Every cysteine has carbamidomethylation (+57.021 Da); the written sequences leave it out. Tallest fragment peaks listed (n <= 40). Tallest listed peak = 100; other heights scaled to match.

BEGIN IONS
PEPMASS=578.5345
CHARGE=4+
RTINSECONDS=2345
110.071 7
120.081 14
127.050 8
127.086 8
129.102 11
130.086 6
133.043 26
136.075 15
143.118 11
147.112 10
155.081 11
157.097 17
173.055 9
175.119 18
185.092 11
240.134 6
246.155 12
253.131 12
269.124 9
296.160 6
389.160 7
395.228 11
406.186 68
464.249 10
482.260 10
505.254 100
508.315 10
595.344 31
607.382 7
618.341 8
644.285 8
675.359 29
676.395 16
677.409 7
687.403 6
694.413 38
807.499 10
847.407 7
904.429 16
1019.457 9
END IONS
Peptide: SPPTVLVICGPGNN[+0.9840]GGDGLVCAR, 95%
Mods: deamidation on N14
Theoretical neutral mass: 2310.1097 Da
Cleavages seen: 15 of 22
Protein: NAD(P)H-hydrate epimerase (NAXE, Q8NCW5)
Position in protein: 107-129
Protein's organism: Homo sapiens
Neutral mass: 2310.109 Da
Ion assignments:
internal GP-28	127.086
C(cam) immonium	133.043
internal GP	155.081
a2	157.097
internal N[+0.9840]G	173.055
y1	175.119
b2	185.092
y2	246.155
y4^2	253.131
internal PGN	269.124
internal PPT	296.160
y3-17	389.160
internal PPTV	395.228
y3	406.186
b5-18	464.249
b5	482.260
y4	505.254
internal PPTVL	508.315
b6	595.344
internal PPTVLV	607.382
y5	618.341
y13^2	644.285
y6	675.359
b7-18	676.395
b7	694.413
b8	807.499
y8	847.407
y9	904.429
y10	1019.457

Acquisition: The sample derives from Homo sapiens. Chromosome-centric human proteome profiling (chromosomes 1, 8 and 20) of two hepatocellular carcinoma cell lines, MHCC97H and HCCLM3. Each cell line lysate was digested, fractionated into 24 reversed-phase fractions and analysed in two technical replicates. Which fragmentation method? HCD.